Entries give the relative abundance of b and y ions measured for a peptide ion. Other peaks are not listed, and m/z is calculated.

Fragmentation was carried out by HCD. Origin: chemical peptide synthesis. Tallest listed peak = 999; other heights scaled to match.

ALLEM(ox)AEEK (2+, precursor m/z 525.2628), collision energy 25
147.11   41 y1, 185.13   554 b2, 276.16   57 y2, 298.21   102 b3, 376.66   16 y6^2
405.20   26 y3, 427.26   31 b4, 433.20   677 y7^2, 476.24   58 y4, 489.74   141 y8^2
574.29   16 b5, 623.27   174 y5, 645.33   14 b6, 752.31   533 y6, 774.37   25 b7
865.40   999 y7, 903.41   19 b8, 978.48   24 y8

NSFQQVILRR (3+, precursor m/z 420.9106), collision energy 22
166.11   1 y2^2, 175.12   14 y1, 202.08   121 b2, 222.66   7 y3^2, 279.20   30 y4^2
328.73   41 y5^2, 331.22   2 y2, 349.15   31 b3, 392.76   225 y6^2, 444.30   3 y3
456.79   560 y7^2, 477.21   3 b4, 530.32   999 y8^2, 543.81   3 b9^2, 557.39   3 y4
573.84   510 y9^2

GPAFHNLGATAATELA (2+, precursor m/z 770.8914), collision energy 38
155.08   588 b2, 203.14   166 y2, 226.12   458 b3, 433.22   196 b9^2, 483.74   354 b10^2
510.25   523 b5, 624.29   279 b6, 737.37   386 b7, 794.39   417 b8, 865.43   999 b9
966.48   329 b10, 1037.52   283 b11